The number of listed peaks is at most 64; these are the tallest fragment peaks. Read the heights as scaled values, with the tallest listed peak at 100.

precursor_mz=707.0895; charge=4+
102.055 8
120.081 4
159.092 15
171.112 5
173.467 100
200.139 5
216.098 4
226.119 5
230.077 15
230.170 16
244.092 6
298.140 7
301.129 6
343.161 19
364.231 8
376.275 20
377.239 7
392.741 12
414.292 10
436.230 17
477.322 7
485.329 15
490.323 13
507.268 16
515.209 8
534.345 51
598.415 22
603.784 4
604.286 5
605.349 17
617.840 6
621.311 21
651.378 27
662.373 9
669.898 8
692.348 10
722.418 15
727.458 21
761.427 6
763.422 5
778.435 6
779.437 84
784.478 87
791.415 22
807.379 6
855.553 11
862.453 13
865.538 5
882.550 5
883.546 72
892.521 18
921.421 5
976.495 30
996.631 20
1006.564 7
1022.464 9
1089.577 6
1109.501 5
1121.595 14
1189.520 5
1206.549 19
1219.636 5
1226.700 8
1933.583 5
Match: (tmt)-FIN(deam)GEANIENWTPSTNDANAGFGR
P(correct): 0.99
Formula: C120[13C]4H182N33[15N]O42; Monoisotopic mass: 2824.3255 Da; Precursor mass error: +1.2 ppm; Explained intensity: 28%; Neutral mass: 2824.329 Da; Order not shown by the fragments: E9-T12, G21-R24
Peak annotations: 976.495 b7 | 791.415 b5 | 621.311 y6 | 1206.549 y12 | 436.230 y4 | 605.349 b3 | 507.268 y5 | 230.170 tag ion | 159.092 W immonium | 490.323 b2 | 862.453 b6 | 692.348 y7 | 662.373 b4 | 1022.464 y10 | 102.055 E immonium | 515.209 internal-PSTND | 377.239 b1 | 807.379 y8 | 1089.577 b8 | 1109.501 y11 | 921.421 y9 | 604.286 y6-17 | 1189.520 y12-17 | 763.422 a5 | 120.081 F immonium | 603.784 y12^2

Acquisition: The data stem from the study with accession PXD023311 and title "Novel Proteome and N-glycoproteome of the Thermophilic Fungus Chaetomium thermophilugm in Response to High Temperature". The sample was prepared from Thermochaetoides thermophila. Sample conditions: strain: CGMCC 3.17990; material: mycelium; medium: CCM medium; time: 3 days growth; temperature: 30, 50 and 55 °C mixed in one TMT set; fraction: 4. Digest: trypsin. The peptide ions were fragmented by HCD; the mass spectrometer was Q Exactive Plus.